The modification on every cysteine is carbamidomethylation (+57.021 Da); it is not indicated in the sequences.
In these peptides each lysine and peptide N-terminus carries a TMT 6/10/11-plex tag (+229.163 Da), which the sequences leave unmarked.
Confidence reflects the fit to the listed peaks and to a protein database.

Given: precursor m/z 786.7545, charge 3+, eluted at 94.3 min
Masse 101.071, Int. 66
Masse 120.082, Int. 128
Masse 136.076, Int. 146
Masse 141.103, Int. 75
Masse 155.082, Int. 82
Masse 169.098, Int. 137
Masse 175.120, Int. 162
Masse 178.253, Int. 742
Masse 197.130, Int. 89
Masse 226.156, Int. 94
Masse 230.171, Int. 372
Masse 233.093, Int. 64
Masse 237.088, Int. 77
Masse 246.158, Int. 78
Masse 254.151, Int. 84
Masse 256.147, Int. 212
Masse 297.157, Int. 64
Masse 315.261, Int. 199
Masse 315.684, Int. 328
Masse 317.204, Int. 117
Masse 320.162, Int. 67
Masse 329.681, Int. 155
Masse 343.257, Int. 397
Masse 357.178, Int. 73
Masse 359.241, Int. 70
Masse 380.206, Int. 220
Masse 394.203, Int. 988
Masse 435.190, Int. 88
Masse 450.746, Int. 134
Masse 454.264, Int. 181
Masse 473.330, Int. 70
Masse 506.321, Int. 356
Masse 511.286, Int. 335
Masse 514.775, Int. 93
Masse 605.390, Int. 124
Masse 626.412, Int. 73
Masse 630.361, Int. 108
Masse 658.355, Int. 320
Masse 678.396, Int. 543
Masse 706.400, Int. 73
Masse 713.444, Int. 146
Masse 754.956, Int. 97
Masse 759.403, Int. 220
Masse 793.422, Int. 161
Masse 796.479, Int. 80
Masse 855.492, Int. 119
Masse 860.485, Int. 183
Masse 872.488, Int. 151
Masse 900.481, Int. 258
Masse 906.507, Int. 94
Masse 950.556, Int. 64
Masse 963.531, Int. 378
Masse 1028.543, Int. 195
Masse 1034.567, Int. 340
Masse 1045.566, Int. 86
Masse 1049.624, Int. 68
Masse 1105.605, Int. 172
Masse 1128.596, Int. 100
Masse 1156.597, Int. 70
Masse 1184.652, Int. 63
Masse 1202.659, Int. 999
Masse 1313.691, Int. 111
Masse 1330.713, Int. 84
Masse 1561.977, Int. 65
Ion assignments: y12 at 1202.66 | b5++ at 394.20 | y6 at 678.40 | y9 at 963.53 | whole tag at 230.17 | y10 at 1034.57 | b3 at 511.29 | b4 at 658.36 | b6 at 900.48 | b3++ at 256.15 | b7 at 1028.54 | b2 at 454.26 | y11 at 1105.61 | y1 at 175.12 | y7 at 793.42 | b4++ at 329.68 | a6 at 872.49 | PA internal at 169.10 | b6++ at 450.75 | immonium F at 120.08 | b1 at 317.20 | y13-NH3 at 1313.69 | a4 at 630.36 | y8 at 906.51 | b7++ at 514.78 | DTAF internal at 435.19 | y13 at 1330.71 | y2 at 246.16 | PA-CO internal at 141.10 | AGLD internal at 357.18 | y3 at 359.24 | b8 at 1156.60 | TAF internal at 320.16 | immonium Q at 101.07 | QPA internal at 297.16 | y12-H2O at 1184.65
Peptide: SHGFEIQQPAAGLDTAFIAR
Certainty: very high
Elemental formula: C103[13C]4H165N28[15N]O31
Calculated monoisotopic mass: 2357.2331 Da
Bond coverage: 17 of 19
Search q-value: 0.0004
Species: Desulfitobacterium hafniense
Observed mass: 2357.242 Da
Stretches of unproven order: T15-F17

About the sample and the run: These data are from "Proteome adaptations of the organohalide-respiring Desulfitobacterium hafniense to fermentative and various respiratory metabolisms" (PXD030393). The sample was taken from Desulfitobacterium hafniense DCB-2. Sample conditions: strain: DCB-2; material: cells; extract: OFF-Gel peptide fraction; fraction: 04. enzyme=trypsin. Tandem mass spectra were obtained on Orbitrap Fusion Lumos by means of HCD fragmentation.